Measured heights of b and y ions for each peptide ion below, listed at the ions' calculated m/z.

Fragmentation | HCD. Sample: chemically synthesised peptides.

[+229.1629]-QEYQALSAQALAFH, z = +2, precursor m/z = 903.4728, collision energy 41
156.077:1.000 [y1];
849.430:0.450 [b5];
778.393:0.410 [b4];
487.266:0.340 [y4];
650.335:0.220 [b3];
303.145:0.200 [y2];
962.514:0.170 [b6];
358.229:0.160 [b1];
1049.547:0.090 [b7];
374.182:0.060 [y3];
1120.584:0.040 [b8];
1248.642:0.040 [b9];
1319.679:0.010 [b10]

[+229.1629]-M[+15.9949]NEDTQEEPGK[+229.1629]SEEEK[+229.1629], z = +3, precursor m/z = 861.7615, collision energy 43
681.387:1.000 [y8^2];
376.276:0.630 [y1];
850.436:0.360 [y5];
505.318:0.350 [y2];
634.361:0.270 [y3];
1361.768:0.170 [y8];
924.983:0.160 [y12^2];
763.404:0.150 [y4];
745.909:0.130 [y9^2];
604.350:0.120 [y6^2];
377.206:0.100 [b1];
735.318:0.070 [b4];
810.430:0.070 [y10^2];
874.459:0.070 [y11^2];
632.861:0.050 [y7^2];
1104.039:0.050 [y15^2];
982.497:0.040 [y13^2];
1264.715:0.040 [y7];
620.291:0.030 [b3];
491.249:0.020 [b2];
836.366:0.020 [b5];
1490.810:0.020 [y9]

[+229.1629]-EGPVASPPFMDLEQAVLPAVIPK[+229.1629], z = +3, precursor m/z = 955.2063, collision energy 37
473.328:1.000 [y2];
770.425:0.640 [b6];
853.571:0.430 [y6];
683.393:0.250 [b5];
586.413:0.150 [y3];
1357.666:0.130 [b11];
612.355:0.120 [b4];
376.276:0.110 [y1];
1111.599:0.080 [b9];
685.481:0.060 [y4];
966.655:0.060 [y7];
1242.639:0.060 [b10];
1599.793:0.060 [b13];
1470.750:0.050 [b12];
359.213:0.040 [b1];
756.518:0.030 [y5];
416.234:0.020 [b2];
1065.723:0.020 [y8];
867.477:0.010 [b7]

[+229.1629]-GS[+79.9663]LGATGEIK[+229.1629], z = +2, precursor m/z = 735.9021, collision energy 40
376.276:1.000 [y1];
287.192:0.570 [b1];
489.360:0.500 [y2];
675.424:0.270 [y4];
904.530:0.200 [y7];
776.472:0.180 [y5];
454.190:0.090 [b2];
618.402:0.090 [y3];
847.509:0.090 [y6];
1017.614:0.090 [y8];
624.296:0.060 [b4];
982.444:0.020 [b8]

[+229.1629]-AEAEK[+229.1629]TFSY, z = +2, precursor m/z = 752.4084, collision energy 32
618.355:1.000 [b7^2];
661.871:0.890 [b8^2];
544.821:0.700 [b6^2];
430.250:0.530 [b2];
630.330:0.500 [b4];
1074.567:0.490 [y7];
494.297:0.440 [b5^2];
1203.609:0.430 [y8];
874.487:0.420 [y5];
301.207:0.340 [b1];
501.287:0.240 [b3];
1003.530:0.220 [y6];
269.113:0.050 [y2];
182.081:0.020 [y1]

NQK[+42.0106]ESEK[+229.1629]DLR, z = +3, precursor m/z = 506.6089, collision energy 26
638.359:1.000 [y8^2];
553.306:0.660 [y7^2];
288.203:0.500 [y2];
488.785:0.230 [y6^2];
243.109:0.190 [b2];
413.214:0.130 [b3];
558.298:0.100 [b7^2];
615.812:0.090 [b8^2];
702.388:0.060 [y9^2];
175.119:0.050 [y1];
380.748:0.040 [y4^2];
403.230:0.020 [y3]